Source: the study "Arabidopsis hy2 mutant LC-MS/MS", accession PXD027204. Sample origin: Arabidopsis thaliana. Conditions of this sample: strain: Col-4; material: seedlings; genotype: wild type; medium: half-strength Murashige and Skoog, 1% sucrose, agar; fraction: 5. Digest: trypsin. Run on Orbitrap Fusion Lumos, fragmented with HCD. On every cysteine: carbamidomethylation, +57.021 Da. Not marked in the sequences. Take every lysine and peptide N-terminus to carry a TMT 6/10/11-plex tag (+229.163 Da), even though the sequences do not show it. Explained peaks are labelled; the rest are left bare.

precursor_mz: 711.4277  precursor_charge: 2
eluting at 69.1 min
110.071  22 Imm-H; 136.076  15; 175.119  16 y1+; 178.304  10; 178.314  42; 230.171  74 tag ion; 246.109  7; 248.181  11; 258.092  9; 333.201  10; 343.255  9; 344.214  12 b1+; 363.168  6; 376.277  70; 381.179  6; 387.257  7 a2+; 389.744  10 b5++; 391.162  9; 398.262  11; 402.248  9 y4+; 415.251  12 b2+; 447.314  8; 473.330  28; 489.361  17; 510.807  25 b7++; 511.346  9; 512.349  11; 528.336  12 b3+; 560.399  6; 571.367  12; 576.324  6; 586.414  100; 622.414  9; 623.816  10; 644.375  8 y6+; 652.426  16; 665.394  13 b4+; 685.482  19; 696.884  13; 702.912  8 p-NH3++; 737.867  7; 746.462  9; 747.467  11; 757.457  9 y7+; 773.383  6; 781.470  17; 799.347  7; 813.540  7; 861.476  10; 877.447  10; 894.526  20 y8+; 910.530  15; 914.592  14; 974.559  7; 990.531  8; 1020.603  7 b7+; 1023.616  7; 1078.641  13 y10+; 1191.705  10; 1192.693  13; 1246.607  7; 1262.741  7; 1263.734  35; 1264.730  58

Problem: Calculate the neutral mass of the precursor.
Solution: The neutral mass is 1420.841 Da, from (m/z − 1.00728) × 2.

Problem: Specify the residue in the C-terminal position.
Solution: Arginine, R.

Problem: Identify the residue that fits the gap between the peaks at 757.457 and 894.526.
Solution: The separation is 137.069, consistent with histidine (H) at residue mass 137.059.

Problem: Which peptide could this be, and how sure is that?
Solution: NALHLLEVAGR [confident]

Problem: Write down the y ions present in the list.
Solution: y1, y4, y6, y7, y8 and y10.

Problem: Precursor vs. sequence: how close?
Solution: m/z (calc) = 711.4249; error = +3.9 ppm.

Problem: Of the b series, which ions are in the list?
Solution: b1, b2, b3, b4, b5 and b7.

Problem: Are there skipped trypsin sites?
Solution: No, none.